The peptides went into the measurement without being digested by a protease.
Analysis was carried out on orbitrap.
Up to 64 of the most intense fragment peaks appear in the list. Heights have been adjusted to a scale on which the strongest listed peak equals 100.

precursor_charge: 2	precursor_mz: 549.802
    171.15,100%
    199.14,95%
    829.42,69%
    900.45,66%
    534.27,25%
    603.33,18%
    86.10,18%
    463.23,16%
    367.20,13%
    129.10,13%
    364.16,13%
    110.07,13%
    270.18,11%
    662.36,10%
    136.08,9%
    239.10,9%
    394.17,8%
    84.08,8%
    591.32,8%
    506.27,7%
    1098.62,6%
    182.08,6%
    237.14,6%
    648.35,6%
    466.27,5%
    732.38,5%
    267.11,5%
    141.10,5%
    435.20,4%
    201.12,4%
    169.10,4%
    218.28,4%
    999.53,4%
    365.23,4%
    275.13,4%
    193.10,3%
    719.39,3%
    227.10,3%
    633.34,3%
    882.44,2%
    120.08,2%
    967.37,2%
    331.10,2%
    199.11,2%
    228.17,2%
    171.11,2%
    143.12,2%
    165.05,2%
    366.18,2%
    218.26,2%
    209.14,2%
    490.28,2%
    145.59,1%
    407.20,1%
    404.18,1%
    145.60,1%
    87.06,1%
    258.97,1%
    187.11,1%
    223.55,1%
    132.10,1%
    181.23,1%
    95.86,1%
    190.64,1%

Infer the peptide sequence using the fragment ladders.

The precursor's neutral mass is 1097.589 Da, given m/z 549.802 and charge 2+.

y series | from C-terminus | start H2O + H+ (19.018):
y1 182.08: +163.06 = Y
y2 239.10: +57.02 = G
y3 367.20: +128.10 = K
y4 466.27: +99.07 = V
y5 603.33: +137.06 = H
y7 829.42: +226.09 = maybe E + P; order not shown
y8 900.45: +71.03 = A
y9 999.53: +99.08 = V
MH+ minus the last y ion: 99.07 = V

For the b series, read from the N-terminus and start from a proton (1.007):
b2 199.14: +198.13 = a mass that would fit V + V
b3 270.18: +71.04 = A
b ion 633.34: +363.16 = a gap of unknown composition

So far the sequence reads VVA[gap 226.09]HVKGY, with masses in place of the unread parts.

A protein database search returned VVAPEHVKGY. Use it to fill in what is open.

226.09: PE, 226.095 by calculation
The peptide's calculated mass is 1097.587 Da.

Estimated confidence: very strong, 99%
Ion assignments:
- Imm-K-NH3, 84.08
- Imm-H, 110.07
- Imm-Y, 136.08
- internal AP-CO, 141.10
- internal VA-CO, 143.12
- internal AP, 169.10
- internal VA, 171.11
- a2, 171.15
- y1, 182.08
- internal PE-CO, 199.11
- b2, 199.14
- internal HV-CO, 209.14
- internal PE, 227.10
- internal VK, 228.17
- internal HV, 237.14
- y2, 239.10
- internal EH, 267.11
- b3, 270.18
- internal PEH, 364.16
- internal HVK, 365.23
- internal EHV, 366.18
- y3, 367.20
- internal APEH, 435.20
- internal PEHV, 463.23
- y4, 466.27
- internal PEHVK, 591.32
- y5, 603.33
- b6, 633.34
- internal PEHVKG, 648.35
- y7, 829.42
- y8-H2O, 882.44
- y8, 900.45
- y9, 999.53